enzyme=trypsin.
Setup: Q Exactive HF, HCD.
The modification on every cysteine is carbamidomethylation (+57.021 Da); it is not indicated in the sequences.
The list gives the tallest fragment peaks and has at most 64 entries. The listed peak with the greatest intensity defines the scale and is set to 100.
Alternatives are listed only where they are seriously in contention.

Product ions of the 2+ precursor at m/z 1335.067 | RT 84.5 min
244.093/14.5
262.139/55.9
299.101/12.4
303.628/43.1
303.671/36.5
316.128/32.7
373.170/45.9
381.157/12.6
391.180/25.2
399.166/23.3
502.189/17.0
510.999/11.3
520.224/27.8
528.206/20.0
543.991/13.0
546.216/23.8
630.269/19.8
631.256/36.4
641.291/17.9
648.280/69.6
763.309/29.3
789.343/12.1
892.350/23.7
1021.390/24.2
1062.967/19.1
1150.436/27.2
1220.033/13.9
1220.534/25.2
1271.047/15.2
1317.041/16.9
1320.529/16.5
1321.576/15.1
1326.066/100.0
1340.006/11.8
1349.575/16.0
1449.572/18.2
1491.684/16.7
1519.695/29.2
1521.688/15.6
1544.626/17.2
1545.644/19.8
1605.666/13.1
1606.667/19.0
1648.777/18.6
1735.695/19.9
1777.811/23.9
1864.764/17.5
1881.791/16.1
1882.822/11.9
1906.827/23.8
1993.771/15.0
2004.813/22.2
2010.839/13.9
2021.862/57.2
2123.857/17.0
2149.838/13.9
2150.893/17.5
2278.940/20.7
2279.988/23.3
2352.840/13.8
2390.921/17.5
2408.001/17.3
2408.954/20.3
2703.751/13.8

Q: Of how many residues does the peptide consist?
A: 21 residues long.

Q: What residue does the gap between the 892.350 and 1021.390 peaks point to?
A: The spacing comes out at 129.040. That corresponds to glutamate (E), residue mass 129.043.

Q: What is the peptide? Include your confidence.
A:
#1 ETWELEEFREGIEEEDQEEDK | very strong

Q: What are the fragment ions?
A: 1326.066 -> precursor-H2O++ | 648.280 -> y5+ | 2021.862 -> b16+ | 262.139 -> y2+ | 373.170 -> y3-H2O+ | 631.256 -> y5-NH3+ | 316.128 -> int WE | 763.309 -> y6+ | 1519.695 -> b12+ | 520.224 -> y4+ | 1150.436 -> y9+ | 391.180 -> y3+ | 1220.534 -> y19++ 13C | 1021.390 -> y8+ | 1777.811 -> b14+ | 546.216 -> b4+ | 1906.827 -> b15+ | 892.350 -> y7+ | 399.166 -> b3-H2O+ | 2004.813 -> b16-NH3+ | 2278.940 -> b18+ | 528.206 -> b4-H2O+ | 630.269 -> y5-H2O+ | 1606.667 -> y13+ 13C | 1449.572 -> y12+ | 641.291 -> b5-H2O+ | 1864.764 -> y15-NH3+ | 2408.001 -> b19+ | 1320.529 -> y11+ | 1881.791 -> y15+ | 1349.575 -> b10+ | 244.093 -> int DQ | 2010.839 -> y16+ | 1220.033 -> y19++ | 1605.666 -> y13+

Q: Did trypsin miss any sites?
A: Missed cleavages: 1; C-terminal to R9.